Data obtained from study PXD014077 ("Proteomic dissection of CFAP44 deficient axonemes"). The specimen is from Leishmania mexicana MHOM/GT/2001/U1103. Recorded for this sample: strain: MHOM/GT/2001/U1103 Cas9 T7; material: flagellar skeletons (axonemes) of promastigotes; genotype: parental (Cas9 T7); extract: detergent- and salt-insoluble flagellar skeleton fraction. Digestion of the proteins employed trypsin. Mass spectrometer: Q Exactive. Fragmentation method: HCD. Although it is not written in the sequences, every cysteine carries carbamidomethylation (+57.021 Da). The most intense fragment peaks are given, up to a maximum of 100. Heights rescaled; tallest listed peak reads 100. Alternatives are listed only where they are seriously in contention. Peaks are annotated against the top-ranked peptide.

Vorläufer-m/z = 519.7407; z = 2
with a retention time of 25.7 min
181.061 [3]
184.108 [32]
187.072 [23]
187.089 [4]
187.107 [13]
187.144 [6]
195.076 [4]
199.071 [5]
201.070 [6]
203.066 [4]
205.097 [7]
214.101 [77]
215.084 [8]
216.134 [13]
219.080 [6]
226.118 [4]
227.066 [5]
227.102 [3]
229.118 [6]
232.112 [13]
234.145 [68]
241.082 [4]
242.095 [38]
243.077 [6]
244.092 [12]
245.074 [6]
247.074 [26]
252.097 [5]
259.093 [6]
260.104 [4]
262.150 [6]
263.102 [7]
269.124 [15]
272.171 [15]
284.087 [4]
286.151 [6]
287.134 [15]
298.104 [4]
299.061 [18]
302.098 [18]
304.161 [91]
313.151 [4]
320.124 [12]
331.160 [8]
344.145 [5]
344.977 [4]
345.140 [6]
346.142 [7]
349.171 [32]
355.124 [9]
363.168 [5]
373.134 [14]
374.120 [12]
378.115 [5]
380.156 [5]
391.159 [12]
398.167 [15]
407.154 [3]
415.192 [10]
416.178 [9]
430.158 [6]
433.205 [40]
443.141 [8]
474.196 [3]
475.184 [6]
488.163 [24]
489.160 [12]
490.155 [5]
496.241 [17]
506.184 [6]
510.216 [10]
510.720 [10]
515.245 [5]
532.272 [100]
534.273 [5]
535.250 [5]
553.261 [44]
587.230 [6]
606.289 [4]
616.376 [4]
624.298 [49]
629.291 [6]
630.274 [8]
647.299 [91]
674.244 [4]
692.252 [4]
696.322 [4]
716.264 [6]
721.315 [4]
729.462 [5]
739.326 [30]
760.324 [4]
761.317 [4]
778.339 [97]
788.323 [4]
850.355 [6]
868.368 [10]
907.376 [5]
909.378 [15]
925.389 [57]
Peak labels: 216.13 [y2-H2O], 234.15 [y2], 244.09 [internal-DAG], 284.09 [internal-GED-H2O], 302.10 [internal-GED], 320.12 [internal-GFD], 331.16 [y3-H2O], 349.17 [y3], 373.13 [internal-GEDA], 391.16 [internal-DAGF], 407.15 [internal-GFDS], 496.24 [y4], 535.25 [y5-H2O], 553.26 [y5], 606.29 [y6-H2O], 624.30 [y6], 721.32 [y7-H2O], 739.33 [y7], 850.36 [y8-H2O], 868.37 [y8], 907.38 [y9-H2O], 925.39 [y9]
Assignment: LGEDAGFDSK
Chance of being right: 99%
Modified residues: none | Formula: C44H67N11O18 | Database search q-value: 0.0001 | Precursor neutral mass: 1037.467 Da | Order taken from the database: S9-K10
Likely also present: QMMDVEER (2+), giving 260.10 [b2], 304.16 [y2], 433.21 [y3], 532.27 [y4], 647.30 [y5], 778.34 [y6], 909.38 [y7]